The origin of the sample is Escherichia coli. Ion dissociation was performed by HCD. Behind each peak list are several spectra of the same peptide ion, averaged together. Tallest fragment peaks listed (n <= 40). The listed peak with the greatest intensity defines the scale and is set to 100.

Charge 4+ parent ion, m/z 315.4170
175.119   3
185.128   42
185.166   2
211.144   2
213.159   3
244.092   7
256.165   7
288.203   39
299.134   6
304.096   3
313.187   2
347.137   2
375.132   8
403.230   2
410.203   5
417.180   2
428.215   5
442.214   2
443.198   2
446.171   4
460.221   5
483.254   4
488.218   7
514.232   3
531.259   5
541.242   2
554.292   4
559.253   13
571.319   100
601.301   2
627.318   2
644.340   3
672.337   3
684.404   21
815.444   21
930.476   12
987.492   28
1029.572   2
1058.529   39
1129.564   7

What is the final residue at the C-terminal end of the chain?
R, that is, arginine.

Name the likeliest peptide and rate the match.
LAAGDM[Oxidation]IPADLR
Match confidence: secure

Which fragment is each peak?
175.119 is y1, 185.128 is b2, 211.144 is int. IP, 244.092 is int. AGD, 256.165 is b3, 288.203 is y2, 313.187 is b4, 403.230 is y3, 410.203 is b5-H2O, 428.215 is b5, 554.292 is y5-NH3, 571.319 is y5, 684.404 is y6

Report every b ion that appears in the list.
b2, b3, b4 and b5.

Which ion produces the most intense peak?
The m/z 571.319 peak is y5, meaning the last 5 residues (PADLR), charge 1+.

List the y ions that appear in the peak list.
y1, y2, y3, y5 and y6.